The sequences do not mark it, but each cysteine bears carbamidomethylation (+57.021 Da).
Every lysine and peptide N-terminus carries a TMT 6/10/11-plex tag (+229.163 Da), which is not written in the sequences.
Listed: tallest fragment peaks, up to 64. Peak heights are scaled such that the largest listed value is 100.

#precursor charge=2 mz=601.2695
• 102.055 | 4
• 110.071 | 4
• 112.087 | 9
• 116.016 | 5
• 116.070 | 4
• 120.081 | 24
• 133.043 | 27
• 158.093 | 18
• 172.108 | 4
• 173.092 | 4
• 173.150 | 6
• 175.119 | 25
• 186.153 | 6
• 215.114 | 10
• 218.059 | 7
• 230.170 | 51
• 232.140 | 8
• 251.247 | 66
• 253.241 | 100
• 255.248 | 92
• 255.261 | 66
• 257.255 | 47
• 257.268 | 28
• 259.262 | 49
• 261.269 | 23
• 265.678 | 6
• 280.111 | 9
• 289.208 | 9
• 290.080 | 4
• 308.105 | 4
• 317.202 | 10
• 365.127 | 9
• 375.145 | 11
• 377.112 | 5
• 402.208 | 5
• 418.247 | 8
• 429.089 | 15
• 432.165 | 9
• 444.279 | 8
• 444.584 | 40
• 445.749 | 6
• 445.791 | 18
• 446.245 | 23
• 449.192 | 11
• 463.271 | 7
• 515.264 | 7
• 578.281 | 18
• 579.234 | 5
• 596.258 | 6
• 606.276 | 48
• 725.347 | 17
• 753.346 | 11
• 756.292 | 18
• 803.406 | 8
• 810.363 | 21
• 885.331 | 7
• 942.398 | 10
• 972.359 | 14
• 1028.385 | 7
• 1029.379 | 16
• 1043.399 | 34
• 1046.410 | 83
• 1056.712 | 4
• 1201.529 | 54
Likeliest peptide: SECFGCGR
Chance of being right: 0.99
Next best: -
Molecular formula: C45[13C]4H77N14[15N]O16S2; Precursor mass error: +2.1 ppm; Backbone bonds with an ion: 7 of 7; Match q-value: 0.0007; Protein match: CCHC-type zinc finger, nucleic acid binding protein a (A0A3Q2GIR4); Species: Cyprinodon variegatus; Cleavage: one end was not made by the enzyme
Fragment ions: {"1201.529": "precursor", "230.170": "intact tag", "606.276": "b3", "133.043": "immonium C(cam)", "175.119": "y1", "120.081": "immonium F", "446.245": "b2", "810.363": "b5", "158.093": "y1-NH3", "756.292": "y6", "578.281": "a3", "725.347": "a4", "375.145": "y3-NH3", "449.192": "y4", "753.346": "b4", "317.202": "b1", "215.114": "y2-NH3", "365.127": "int(CFG)", "289.208": "a1", "112.087": "immonium R-NH3", "432.165": "y4-NH3", "232.140": "y2", "418.247": "a2", "885.331": "y7", "596.258": "y5", "579.234": "y5-NH3", "102.055": "immonium E"}

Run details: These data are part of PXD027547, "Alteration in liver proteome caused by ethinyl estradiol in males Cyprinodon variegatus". The sample was sourced from Cyprinodon variegatus. Cleavage enzyme: trypsin. The spectra were recorded on LTQ Orbitrap Elite.